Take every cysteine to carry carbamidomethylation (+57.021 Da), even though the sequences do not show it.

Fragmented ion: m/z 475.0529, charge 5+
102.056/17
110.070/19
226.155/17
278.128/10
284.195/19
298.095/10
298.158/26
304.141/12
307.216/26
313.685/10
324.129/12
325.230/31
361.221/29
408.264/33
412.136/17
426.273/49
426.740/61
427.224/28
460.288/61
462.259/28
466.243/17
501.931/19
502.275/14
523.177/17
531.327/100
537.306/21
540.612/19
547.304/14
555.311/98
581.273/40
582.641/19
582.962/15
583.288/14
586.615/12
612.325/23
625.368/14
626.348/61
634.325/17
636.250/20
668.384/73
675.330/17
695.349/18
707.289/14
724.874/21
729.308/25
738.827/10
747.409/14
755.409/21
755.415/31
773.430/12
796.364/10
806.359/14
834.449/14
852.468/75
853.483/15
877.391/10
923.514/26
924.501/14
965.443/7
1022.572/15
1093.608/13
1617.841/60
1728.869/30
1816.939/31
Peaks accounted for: E immonium 102.056; H immonium 110.070; b2 226.155; internal-CH 298.095; b3-H2O 307.216; b6++ 313.685; b3 325.230; y3 361.221; b4-H2O 408.264; b4 426.273; y8++ 426.740; y4 460.288; y9++ 462.259; y14+++ 501.931; y5 531.327; b5-H2O 537.306; y11++ 547.304; b5 555.311; y16+++ 582.641; b6 626.348; y6 668.384; b12++ 675.330; b13++ 724.874; y7 755.415; y8-H2O 834.449; y8 852.468; y9 923.514; y10 1022.572; y11 1093.608; y15 1617.841; y16-NH3 1728.869; y17 1816.939
First choice: KPVTEAQNCHLAVAPSHAVVSR
Certainty: 99%
Modified residues: only the fixed ones | Mass error: +2.3 ppm | Neutral mass: 2370.228 Da

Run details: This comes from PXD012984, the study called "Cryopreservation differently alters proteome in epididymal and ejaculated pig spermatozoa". The sample analysed here came from Sus scrofa domesticus. Sperm pellets extracted in urea/thiourea/CHAPS buffer, cleaned by 1D SDS-PAGE, in-gel trypsin digestion; nanoLC C18 180 min gradient on TripleTOF 5600, data-dependent acquisition for the spectral library and SWATH for quantification. Experimental condition: material: spermatozoa. The digestion used trypsin. These spectra were measured on TripleTOF 5600.